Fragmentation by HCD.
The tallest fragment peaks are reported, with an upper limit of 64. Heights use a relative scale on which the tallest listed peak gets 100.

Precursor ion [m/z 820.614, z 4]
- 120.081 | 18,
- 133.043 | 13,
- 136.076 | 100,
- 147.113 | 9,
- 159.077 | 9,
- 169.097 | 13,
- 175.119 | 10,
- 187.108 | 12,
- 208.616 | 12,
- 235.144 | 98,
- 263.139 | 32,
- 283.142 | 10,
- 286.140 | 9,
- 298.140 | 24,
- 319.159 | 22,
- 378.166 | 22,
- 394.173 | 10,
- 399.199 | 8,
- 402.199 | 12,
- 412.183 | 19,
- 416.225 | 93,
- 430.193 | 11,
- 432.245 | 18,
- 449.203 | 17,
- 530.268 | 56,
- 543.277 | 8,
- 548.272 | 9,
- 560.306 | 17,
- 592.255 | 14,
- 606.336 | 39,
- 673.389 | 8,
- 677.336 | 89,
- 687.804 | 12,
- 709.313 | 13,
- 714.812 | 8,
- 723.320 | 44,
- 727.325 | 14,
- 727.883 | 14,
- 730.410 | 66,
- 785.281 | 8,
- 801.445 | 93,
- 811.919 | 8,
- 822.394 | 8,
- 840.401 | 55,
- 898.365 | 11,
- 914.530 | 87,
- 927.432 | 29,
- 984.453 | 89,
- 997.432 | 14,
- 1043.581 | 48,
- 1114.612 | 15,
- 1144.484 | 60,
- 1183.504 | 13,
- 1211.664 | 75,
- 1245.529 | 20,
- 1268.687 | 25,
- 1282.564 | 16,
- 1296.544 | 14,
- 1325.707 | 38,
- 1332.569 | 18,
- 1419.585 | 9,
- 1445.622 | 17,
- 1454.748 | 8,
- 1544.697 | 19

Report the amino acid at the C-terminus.
That is arginine (R).

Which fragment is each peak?
175.12 → y1 +R
416.23 → y4 +PGS
208.62 → y4++
530.27 → y5 +N
677.34 → y6 +F
840.40 → y7 +Y
927.43 → y8 +S
984.45 → y9 +G
1144.48 → y10 +C(cam)
1245.53 → y11 +T
1332.57 → y12 +S
1419.59 → y13 +S
263.14 → b2 +YV
378.17 → b3 +D
449.20 → b4 +A
548.27 → b5 +V
687.80 → b12++
1445.62 → b13 +A
723.32 → b13++
1544.70 → b14 +V
399.20 → y4-NH3
822.39 → y7-H2O
714.81 → b13-NH3++
235.14 → a2
159.08 → internal-SA
169.10 → internal-VS-H2O
187.11 → internal-VS
286.14 → internal-VDA
120.08 → imm F
133.04 → imm C(cam)
136.08 → imm Y

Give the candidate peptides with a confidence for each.
YVDAVINHMC(cam)GNAVSAGTSSTC(cam)GSYFNPGSR, probability 99%

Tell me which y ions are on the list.
y1, y4, y5, y6, y7, y8, y9, y10, y11, y12 and y13.

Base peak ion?
The peak at m/z 136.076 belongs to imm Y, i.e. the immonium ion of tyrosine.

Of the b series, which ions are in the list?
b2, b3, b4, b5, b12, b13 and b14.